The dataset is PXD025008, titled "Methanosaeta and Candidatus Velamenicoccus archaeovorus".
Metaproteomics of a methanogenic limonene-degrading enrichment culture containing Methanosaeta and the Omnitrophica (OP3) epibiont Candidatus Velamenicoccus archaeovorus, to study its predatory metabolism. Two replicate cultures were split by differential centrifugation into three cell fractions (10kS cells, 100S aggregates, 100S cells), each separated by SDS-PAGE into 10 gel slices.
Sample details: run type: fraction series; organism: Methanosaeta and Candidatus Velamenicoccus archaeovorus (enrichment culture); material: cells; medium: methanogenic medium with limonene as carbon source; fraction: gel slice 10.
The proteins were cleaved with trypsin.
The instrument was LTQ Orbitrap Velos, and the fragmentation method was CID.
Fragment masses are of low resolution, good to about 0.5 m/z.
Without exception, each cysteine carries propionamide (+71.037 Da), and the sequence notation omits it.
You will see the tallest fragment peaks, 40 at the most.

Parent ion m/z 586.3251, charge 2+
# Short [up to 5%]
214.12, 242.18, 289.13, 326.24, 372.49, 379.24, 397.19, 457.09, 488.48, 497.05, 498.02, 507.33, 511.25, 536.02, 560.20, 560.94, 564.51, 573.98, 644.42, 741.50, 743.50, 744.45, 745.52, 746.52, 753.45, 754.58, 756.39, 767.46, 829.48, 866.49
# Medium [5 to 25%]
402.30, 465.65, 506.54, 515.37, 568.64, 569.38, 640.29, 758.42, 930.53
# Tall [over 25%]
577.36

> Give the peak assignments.
y2 289.13; y3 402.30; y4 515.37; prec-H2O 2+ 577.36; b6-NH3 640.29; y5 644.42; b7-NH3 753.45; b7-NH3 M+1 754.58; y6 758.42; y7 829.48; b8-NH3 866.49; y8 930.53

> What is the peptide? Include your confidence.
QITANELLNR
Confidence: 0.99
Other candidates: none in contention

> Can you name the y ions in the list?
y2, y3, y4, y5, y6, y7 and y8.

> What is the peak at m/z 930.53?
m/z 930.53 is assigned as y8, that is, the last 8 residues (TANELLNR), charge 1+.